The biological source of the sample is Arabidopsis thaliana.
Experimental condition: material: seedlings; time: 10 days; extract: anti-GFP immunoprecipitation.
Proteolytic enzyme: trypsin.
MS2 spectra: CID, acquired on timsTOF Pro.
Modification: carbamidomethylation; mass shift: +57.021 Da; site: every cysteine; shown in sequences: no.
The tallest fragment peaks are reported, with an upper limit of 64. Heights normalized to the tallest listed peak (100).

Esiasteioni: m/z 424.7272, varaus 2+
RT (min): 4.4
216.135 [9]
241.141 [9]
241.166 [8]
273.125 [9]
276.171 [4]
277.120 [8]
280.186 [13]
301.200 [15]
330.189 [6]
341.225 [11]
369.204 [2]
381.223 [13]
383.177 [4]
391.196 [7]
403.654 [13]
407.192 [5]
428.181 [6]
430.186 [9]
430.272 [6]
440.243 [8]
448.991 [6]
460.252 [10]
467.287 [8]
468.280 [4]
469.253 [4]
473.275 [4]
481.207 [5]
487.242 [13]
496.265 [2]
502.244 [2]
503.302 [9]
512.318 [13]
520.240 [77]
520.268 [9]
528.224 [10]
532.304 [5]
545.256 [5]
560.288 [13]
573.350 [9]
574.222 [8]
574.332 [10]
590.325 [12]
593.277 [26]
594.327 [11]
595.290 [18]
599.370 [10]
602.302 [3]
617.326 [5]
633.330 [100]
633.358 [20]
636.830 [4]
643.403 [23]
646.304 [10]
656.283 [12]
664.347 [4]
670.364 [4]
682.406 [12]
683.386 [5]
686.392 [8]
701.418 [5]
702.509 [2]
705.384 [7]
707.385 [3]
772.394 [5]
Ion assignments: y2 = 276.17, y3 = 391.20, y4 = 520.24, y5 = 633.33, b2 = 216.14
Sequence: SKIEDTR - 80%